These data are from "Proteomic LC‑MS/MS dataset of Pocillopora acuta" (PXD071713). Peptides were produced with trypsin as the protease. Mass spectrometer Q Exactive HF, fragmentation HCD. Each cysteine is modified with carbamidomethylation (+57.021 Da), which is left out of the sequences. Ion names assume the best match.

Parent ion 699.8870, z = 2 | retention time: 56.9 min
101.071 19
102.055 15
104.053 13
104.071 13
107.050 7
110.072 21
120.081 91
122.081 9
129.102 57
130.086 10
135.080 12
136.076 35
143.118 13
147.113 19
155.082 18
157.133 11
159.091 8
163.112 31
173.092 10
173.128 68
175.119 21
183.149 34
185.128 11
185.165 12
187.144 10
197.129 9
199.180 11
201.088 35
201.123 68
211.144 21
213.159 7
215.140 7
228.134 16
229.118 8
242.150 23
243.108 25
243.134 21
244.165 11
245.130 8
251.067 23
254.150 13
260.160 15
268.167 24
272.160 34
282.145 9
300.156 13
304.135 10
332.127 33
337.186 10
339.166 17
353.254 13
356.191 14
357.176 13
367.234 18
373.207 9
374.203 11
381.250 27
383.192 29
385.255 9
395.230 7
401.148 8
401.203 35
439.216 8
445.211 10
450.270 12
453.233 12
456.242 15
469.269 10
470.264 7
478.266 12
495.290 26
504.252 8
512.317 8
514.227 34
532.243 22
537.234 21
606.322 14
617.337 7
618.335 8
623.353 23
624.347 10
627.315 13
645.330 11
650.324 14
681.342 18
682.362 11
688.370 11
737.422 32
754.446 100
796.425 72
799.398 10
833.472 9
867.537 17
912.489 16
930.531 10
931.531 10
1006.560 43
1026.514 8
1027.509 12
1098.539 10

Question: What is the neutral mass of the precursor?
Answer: 1397.759 Da, calculated as (m/z − 1.00728) × 2.

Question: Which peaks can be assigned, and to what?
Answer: 260.160 = y2 | 374.203 = y3 | 754.446 = y7 | 867.537 = y8 | 201.123 = b2 | 272.160 = b3 | 401.203 = b4 | 532.243 = b5 | 645.330 = b6 | 799.398 = b8 | 912.489 = b9 | 242.150 = y2-H2O | 243.134 = y2-NH3 | 356.191 = y3-H2O | 357.176 = y3-NH3 | 470.264 = y4-NH3 | 737.422 = y7-NH3 | 254.150 = b3-H2O | 383.192 = b4-H2O | 627.315 = b6-H2O | 173.128 = a2 | 244.165 = a3 | 373.207 = a4 | 504.252 = a5 | 617.337 = a6 | 268.167 = int(LPG) | 332.127 = int(AEM) | 381.250 = int(LPGI) | 445.211 = int(IAEM) | 495.290 = int(PGILN) | 623.353 = int(PGILNQ) | 101.071 = imm. Q | 102.055 = imm. E | 104.053 = imm. M

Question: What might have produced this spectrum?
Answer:
1. SIAEMLPGILNQL (confidence 0.99)

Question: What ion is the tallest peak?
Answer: What appears at m/z 754.446 is y7, namely the last 7 residues (PGILNQL), charge 1+.

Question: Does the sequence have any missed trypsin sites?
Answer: The peptide contains none.

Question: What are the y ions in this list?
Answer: y2, y3, y7 and y8.